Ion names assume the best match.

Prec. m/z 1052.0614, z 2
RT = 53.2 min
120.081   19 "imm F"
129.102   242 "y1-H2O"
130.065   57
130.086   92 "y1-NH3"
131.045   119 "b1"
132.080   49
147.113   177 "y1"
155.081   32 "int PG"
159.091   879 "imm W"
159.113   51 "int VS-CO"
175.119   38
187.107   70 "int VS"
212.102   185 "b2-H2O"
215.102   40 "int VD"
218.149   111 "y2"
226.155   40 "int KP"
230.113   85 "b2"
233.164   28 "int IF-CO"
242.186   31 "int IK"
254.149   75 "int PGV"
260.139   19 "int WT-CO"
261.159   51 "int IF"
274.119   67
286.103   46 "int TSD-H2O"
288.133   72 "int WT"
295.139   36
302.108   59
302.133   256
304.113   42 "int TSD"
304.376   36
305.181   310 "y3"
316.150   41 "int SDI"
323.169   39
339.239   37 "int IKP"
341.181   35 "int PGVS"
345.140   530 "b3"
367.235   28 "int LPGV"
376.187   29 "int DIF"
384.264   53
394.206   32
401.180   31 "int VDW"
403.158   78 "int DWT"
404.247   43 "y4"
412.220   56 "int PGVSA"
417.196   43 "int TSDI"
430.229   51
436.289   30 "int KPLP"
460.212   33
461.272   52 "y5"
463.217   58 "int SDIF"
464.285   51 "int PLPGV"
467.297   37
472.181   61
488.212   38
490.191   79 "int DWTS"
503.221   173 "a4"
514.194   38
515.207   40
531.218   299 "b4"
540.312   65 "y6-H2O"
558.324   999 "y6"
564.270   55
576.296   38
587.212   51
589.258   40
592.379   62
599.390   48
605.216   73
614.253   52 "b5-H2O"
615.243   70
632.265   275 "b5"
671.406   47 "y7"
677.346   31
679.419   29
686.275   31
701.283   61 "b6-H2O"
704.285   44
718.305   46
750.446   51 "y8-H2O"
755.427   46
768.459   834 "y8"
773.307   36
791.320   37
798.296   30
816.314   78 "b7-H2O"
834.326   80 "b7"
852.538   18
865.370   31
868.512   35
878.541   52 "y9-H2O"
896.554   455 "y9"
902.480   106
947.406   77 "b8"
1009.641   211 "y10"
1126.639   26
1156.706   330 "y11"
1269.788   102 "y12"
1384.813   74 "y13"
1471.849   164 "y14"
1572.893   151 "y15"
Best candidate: (carb)-SVDWTSDIFIKPLPGVSAK
How sure: 90%
Modifications: carbamylation on the N-terminus
Monoisotopic mass: 2102.1048 Da
Matched intensity: 81%
Bonds covered: 18 of 18
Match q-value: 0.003
Protein: Peridinin-chlorophyll a-binding protein (PCP, A0A2U8YM09)
Precursor neutral mass: 2102.108 Da
Order not fixed by the main ion series: none

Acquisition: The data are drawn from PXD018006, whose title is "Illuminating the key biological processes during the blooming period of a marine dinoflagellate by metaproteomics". The sample was sourced from Prorocentrum donghaiense. Experimental condition: material: cells (field phytoplankton); setting: coastal sea, dinoflagellate bloom area; extract: tryptic peptides, high-pH reversed-phase fraction. Digested with trypsin. Mass spectrometer: Q Exactive HF. Fragmentation method: HCD.